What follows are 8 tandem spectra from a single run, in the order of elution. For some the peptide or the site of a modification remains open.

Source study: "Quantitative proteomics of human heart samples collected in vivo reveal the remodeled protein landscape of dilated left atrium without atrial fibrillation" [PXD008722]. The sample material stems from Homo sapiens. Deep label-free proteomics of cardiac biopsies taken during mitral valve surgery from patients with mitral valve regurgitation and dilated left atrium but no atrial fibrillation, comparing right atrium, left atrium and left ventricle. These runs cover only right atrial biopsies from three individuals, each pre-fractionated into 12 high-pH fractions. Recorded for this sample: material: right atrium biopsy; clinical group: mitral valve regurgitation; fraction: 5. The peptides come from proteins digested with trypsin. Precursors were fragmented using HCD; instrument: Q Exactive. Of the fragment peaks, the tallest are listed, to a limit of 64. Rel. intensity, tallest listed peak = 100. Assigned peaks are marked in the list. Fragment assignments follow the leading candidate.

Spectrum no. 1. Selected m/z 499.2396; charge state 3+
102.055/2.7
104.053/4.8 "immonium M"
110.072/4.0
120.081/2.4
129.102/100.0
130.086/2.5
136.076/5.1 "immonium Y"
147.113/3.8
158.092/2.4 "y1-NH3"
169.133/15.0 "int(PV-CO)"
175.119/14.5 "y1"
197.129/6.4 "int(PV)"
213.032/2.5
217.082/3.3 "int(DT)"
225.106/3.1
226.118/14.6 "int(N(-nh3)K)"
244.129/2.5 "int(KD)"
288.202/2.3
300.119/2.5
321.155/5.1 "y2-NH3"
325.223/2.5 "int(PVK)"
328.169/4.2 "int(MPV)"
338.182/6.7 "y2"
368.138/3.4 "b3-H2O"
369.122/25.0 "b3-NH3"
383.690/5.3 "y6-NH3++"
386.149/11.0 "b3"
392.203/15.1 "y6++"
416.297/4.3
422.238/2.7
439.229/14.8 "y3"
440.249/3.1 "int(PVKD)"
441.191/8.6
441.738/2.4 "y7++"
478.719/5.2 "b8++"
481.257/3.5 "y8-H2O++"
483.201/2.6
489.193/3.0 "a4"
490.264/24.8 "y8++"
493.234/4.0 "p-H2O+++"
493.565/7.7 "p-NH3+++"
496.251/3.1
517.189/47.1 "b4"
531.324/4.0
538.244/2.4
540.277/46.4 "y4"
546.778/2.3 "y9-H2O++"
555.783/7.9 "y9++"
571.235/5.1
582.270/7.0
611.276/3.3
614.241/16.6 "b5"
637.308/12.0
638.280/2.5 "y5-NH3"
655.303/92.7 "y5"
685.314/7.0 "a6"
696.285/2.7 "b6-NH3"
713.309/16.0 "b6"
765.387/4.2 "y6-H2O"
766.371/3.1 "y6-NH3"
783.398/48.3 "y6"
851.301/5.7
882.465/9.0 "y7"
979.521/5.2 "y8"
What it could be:
* C(cam)N(-nh3)KMPVKDTTYR, leaning

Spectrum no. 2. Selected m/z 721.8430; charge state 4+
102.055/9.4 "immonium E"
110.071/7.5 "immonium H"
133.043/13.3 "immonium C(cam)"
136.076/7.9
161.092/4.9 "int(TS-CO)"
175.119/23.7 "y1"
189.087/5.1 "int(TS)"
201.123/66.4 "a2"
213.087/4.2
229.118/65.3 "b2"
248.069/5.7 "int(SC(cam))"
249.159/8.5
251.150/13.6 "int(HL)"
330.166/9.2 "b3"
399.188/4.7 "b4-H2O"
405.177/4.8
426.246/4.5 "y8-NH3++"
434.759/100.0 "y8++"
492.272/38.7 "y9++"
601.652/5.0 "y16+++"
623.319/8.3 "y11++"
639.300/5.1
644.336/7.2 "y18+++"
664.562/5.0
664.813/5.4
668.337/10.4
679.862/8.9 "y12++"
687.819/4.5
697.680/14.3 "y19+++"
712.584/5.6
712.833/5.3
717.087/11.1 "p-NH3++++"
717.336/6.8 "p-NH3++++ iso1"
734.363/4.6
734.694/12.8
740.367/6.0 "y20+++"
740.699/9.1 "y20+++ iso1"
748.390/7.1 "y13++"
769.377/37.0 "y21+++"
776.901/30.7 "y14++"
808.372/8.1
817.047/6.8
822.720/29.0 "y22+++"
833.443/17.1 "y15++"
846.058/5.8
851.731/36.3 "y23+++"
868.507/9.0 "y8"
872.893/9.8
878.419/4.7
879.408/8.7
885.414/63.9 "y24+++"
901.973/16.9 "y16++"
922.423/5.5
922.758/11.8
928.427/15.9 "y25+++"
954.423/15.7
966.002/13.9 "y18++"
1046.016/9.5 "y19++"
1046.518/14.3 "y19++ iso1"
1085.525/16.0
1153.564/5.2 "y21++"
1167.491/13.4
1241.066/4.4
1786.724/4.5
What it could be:
* VETSC(cam)SQC(cam)GAHLGHIFDDGPRPTGKR as its M+2 isotope, confident
Molecular formula: C119H188N40O40S2

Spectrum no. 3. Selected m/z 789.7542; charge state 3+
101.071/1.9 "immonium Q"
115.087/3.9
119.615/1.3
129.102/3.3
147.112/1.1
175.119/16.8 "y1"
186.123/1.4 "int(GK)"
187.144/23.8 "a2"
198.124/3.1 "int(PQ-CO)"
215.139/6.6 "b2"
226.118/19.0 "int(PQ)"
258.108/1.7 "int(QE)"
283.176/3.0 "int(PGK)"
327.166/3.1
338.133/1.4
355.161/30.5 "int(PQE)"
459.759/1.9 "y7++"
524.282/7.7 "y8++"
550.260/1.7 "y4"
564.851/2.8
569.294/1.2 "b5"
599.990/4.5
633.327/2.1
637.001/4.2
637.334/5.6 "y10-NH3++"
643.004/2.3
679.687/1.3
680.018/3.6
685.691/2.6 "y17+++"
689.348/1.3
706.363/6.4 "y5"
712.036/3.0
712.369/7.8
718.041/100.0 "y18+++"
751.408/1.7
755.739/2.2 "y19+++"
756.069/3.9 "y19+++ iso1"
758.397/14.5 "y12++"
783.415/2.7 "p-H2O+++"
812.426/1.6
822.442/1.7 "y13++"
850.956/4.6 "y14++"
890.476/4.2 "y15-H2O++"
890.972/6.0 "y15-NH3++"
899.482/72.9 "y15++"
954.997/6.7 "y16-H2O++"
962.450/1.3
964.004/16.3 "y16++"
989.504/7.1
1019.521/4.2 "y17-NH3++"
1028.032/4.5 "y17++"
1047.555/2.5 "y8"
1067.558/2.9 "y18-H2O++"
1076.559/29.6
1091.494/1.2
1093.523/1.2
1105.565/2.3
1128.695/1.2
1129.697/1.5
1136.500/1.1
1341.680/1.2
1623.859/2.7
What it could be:
* TLPQEPGKPQKDEVLRYPDR as its M+1 isotope, confident
Molecular formula: C104H168N30O33

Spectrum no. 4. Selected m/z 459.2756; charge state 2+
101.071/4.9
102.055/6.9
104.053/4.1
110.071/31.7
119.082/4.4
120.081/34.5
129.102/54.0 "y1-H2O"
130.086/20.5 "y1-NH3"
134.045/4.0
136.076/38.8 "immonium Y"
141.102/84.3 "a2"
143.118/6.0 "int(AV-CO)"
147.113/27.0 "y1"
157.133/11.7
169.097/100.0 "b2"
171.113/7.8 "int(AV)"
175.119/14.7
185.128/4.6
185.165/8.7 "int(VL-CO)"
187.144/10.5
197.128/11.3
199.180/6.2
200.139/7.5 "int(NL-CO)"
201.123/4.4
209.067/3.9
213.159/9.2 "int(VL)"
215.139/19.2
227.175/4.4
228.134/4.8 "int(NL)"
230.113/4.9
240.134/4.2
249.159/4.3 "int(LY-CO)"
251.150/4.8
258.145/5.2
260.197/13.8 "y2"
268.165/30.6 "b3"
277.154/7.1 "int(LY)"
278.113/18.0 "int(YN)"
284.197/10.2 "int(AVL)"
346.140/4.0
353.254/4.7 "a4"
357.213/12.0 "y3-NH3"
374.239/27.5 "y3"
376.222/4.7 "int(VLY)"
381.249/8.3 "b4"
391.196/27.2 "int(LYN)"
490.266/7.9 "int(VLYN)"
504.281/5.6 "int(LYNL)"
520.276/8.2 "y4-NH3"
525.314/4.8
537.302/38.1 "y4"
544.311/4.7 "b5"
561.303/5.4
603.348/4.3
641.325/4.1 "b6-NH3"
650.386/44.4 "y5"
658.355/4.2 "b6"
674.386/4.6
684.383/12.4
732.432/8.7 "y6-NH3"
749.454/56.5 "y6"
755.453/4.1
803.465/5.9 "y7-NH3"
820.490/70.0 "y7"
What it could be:
* PAVLYNLK, confident
Molecular formula: C44H72N10O11

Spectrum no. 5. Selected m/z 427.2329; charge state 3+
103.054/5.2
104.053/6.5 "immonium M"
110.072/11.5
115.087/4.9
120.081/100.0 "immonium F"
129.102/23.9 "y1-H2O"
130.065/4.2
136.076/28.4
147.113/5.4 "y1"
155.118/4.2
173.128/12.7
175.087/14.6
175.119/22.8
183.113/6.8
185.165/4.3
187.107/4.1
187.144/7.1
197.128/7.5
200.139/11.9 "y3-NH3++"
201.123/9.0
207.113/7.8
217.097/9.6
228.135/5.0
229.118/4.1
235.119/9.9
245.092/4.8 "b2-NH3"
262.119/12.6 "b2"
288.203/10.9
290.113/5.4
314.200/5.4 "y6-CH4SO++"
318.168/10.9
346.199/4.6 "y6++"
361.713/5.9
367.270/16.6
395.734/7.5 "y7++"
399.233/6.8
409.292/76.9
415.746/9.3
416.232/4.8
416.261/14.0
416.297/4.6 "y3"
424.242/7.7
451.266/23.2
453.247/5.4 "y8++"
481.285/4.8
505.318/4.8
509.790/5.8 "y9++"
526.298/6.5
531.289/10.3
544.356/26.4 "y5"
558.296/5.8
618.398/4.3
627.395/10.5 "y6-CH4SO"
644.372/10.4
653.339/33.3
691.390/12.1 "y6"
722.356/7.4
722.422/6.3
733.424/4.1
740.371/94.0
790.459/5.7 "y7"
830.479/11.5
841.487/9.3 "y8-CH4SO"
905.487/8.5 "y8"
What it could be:
* FNLDVM(ox)GALRK, confident
Molecular formula: C56H94N16O16S

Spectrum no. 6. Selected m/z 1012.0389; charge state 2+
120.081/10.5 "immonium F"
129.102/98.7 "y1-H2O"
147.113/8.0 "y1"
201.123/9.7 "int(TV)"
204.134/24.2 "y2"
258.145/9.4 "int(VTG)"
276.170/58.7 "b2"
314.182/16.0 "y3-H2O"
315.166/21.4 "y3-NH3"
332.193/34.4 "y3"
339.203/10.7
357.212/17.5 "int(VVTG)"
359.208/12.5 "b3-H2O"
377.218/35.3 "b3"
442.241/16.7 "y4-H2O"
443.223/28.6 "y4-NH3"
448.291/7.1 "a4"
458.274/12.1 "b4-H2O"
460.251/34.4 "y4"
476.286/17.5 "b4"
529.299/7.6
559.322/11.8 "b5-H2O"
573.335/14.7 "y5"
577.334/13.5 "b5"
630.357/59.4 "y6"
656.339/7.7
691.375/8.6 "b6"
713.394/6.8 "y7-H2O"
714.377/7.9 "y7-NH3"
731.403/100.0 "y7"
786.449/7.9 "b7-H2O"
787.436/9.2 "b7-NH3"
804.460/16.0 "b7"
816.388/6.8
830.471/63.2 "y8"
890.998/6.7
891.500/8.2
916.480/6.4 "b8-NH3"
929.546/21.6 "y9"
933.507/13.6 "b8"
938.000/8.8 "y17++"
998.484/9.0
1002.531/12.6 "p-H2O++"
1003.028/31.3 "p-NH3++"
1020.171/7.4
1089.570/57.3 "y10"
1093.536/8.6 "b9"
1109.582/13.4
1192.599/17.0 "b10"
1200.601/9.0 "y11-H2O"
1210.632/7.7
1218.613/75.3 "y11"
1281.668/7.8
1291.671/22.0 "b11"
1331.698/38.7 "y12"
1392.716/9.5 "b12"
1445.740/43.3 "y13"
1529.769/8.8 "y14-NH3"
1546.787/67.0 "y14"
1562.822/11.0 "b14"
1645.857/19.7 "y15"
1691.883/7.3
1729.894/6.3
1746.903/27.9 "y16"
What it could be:
* FKTVTNLEC(cam)VVTGLQQGK as its M+1 isotope, confident
Molecular formula: C88H148N24O28S

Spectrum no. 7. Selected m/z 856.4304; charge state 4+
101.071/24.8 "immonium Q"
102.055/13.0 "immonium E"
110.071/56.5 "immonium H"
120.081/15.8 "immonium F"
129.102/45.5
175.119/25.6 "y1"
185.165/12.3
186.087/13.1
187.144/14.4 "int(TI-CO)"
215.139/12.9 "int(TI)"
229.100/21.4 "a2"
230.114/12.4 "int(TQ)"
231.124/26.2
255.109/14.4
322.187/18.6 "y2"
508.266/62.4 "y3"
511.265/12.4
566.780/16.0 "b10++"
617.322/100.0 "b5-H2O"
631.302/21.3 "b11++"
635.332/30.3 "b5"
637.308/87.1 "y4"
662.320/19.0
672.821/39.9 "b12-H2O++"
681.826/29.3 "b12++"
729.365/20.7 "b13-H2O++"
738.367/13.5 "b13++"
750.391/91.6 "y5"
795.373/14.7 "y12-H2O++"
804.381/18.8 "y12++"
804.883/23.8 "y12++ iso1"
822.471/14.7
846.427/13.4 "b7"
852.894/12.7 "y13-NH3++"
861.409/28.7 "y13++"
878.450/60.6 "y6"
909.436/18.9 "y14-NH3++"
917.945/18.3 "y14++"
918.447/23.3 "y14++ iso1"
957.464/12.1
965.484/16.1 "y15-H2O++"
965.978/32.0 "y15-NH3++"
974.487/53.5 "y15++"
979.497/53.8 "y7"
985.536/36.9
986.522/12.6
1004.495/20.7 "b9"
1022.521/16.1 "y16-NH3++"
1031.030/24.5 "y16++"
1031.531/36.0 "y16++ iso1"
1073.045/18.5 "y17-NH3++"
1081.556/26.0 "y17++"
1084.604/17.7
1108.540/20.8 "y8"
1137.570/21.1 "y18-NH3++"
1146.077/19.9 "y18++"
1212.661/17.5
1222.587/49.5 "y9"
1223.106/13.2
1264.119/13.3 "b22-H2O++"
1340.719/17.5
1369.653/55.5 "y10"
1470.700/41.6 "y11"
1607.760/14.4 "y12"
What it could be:
* C(pyrocam)IIKHPNGTQETILLNHTFNETQIEWFR, leaning

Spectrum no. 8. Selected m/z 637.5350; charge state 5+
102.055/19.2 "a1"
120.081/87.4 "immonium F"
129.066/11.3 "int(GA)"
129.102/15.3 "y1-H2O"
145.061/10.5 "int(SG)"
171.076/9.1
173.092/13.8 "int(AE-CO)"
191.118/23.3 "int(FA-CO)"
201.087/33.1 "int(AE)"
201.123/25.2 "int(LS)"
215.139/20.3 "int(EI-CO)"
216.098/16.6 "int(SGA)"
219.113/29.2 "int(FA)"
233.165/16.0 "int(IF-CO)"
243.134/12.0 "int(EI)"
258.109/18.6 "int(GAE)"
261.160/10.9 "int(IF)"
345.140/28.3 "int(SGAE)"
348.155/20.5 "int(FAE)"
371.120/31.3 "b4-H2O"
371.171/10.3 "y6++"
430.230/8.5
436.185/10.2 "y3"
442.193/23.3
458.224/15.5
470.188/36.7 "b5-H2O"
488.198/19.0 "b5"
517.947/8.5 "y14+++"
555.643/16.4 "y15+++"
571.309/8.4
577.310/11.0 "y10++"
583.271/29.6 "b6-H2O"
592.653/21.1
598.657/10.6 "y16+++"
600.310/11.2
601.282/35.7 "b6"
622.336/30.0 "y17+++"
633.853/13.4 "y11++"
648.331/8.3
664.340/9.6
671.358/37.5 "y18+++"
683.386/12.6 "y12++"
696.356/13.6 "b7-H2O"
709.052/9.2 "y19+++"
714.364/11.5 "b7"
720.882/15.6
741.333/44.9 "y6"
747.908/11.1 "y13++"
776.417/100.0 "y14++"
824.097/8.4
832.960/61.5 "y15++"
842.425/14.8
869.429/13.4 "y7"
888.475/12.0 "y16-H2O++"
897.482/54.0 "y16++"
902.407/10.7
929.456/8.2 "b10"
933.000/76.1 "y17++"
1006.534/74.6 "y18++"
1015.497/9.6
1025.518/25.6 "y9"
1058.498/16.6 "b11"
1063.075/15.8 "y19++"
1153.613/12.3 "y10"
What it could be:
* ESGDVLLSGAEIFAELGEVIKGVKPAHC(cam)EK as its M+1 isotope, confident
Molecular formula: C140H228N36O46S